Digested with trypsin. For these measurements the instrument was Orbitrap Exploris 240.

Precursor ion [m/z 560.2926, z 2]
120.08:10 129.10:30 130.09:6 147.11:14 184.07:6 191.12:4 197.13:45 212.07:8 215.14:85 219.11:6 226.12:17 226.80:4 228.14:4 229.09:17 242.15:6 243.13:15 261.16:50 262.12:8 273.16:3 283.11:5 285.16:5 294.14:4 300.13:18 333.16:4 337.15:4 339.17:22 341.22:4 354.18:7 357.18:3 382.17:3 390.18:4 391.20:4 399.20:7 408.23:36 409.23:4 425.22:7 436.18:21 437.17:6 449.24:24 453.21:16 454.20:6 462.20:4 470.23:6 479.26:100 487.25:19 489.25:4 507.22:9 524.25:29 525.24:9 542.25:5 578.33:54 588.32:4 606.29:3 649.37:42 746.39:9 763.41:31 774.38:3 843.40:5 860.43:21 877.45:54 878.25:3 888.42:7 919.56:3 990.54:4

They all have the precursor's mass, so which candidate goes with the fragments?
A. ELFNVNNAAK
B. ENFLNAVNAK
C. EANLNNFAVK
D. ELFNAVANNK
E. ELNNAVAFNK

E, namely ELNNAVAFNK. Match counts for b and y ions: 4 for A, 2 for B, 4 for C, 6 for D and 11 for E.

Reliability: very strong, 99%
Fragment ions:
y1 147.11
y2 261.16
y4 479.26
y5 578.33
y6 649.37
y7 763.41
y8 877.45
y9 990.54
b2 243.13
b3 357.18
b5 542.25
y1-H2O 129.10
y1-NH3 130.09
y3-NH3 391.20
y7-NH3 746.39
y8-NH3 860.43
b3-H2O 339.17
b4-H2O 453.21
b4-NH3 454.20
b5-H2O 524.25
a2 215.14
int(AF-CO) 191.12
int(AF) 219.11
int(LN) 228.14
int(NN) 229.09
int(AVA) 242.15
int(FN) 262.12
int(NAV) 285.16
int(NNA) 300.13
int(AFN) 333.16
int(NNAV) 399.20
immonium F 120.08